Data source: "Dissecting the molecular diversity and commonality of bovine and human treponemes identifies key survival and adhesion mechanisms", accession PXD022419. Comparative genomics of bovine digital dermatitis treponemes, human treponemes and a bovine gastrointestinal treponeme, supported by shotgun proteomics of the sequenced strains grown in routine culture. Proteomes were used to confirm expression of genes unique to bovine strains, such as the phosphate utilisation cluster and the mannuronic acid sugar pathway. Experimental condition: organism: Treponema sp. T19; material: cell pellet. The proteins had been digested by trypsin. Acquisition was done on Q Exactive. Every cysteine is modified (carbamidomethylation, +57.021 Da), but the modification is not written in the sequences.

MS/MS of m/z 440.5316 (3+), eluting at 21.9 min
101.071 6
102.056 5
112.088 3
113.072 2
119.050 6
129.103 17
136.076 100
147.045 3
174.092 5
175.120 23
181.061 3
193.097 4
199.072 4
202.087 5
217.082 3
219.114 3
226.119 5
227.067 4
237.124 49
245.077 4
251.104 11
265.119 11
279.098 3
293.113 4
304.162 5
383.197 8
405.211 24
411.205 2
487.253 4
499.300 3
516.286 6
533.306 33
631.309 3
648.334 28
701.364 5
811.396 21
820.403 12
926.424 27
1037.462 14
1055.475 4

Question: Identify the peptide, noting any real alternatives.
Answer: TYEDYDKTER (99%)

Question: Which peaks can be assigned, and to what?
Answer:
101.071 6 ?
102.056 5 imm(E)
112.088 3 imm(R-17)
113.072 2 ?
119.050 6 ?
129.103 17 ?
136.076 100 imm(Y)
147.045 3 ?
174.092 5 ?
175.120 23 y1
181.061 3 ?
193.097 4 ?
199.072 4 ?
202.087 5 ?
217.082 3 ED-28 internal
219.114 3 ?
226.119 5 ?
227.067 4 ED-18 internal
237.124 49 a2
245.077 4 ED internal
251.104 11 DY-28 internal
265.119 11 b2
279.098 3 DY internal
293.113 4 YE internal
304.162 5 y2
383.197 8 ?
405.211 24 y3
411.205 2 ?
487.253 4 ?
499.300 3 ?
516.286 6 ?
533.306 33 y4
631.309 3 y5-17
648.334 28 y5
701.364 5 ?
811.396 21 y6
820.403 12 ?
926.424 27 y7
1037.462 14 y8-18
1055.475 4 y8

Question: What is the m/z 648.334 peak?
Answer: That peak, m/z 648.334, is y5: the last 5 residues (DKTER), charge 1+.

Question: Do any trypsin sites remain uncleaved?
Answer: Cleavage did not occur after K7; the total is 1.